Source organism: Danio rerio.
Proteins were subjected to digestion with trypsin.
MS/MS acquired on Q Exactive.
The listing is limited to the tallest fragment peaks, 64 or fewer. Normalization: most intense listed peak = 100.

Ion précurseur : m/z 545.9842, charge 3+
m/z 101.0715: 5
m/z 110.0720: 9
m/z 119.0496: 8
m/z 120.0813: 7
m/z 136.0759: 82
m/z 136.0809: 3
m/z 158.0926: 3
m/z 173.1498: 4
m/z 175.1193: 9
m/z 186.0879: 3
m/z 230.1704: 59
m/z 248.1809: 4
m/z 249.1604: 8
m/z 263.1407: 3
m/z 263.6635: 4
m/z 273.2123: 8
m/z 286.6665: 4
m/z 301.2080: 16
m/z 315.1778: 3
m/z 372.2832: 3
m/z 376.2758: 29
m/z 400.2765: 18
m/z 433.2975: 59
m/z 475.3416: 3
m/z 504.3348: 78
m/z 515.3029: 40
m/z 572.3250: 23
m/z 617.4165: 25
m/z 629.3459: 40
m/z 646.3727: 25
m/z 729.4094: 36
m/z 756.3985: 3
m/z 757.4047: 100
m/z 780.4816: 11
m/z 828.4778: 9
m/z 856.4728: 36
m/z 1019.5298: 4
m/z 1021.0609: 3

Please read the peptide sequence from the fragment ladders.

The precursor appears at m/z 545.9842 with charge 3+; its neutral mass is 1634.931 Da.

The y ladder begins at 19.018 (water plus a proton) and is read from the C-terminus:
y1 376.2758: +357.2580 = K(+229.16)
y2 433.2975: +57.0217 = G
y3 504.3348: +71.0373 = A
y4 617.4165: +113.0817 = L/I
y5 780.4816: +163.0651 = Y
Step from the last y ion to MH+: 855.46 = a gap, not read here

b ladder, read from the N-terminal end, beginning with a proton (1.007):
b1 301.2080: +300.2007 = A with the terminal +229.16
b2 400.2765: +99.0685 = V
b3 515.3029: +115.0264 = D
b4 572.3250: +57.0221 = G
b5 629.3459: +57.0209 = G
b6 757.4047: +128.0588 = Q
b7 856.4728: +99.0681 = V
b8 1019.5298: +163.0570 = Y

Answer: the peptide is (tmt)-AVDGGQVYIAGK(tmt), with calculated mass 1634.940 Da. These steps cannot tell L from I.

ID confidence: secure
Identified fragments: y1 (376.2758), y2 (433.2975), y3 (504.3348), y4 (617.4165), y5 (780.4816), b1 (301.2080), b2 (400.2765), b3 (515.3029), b4 (572.3250), b5 (629.3459), b6 (757.4047), b7 (856.4728), b8 (1019.5298), a1 (273.2123), a2 (372.2832), a6 (729.4094), a7 (828.4778), GQ-28 internal (158.0926), GQ internal (186.0879), VY internal (263.1407), imm. Q (101.0715), imm. Y (136.0759), whole tag (230.1704)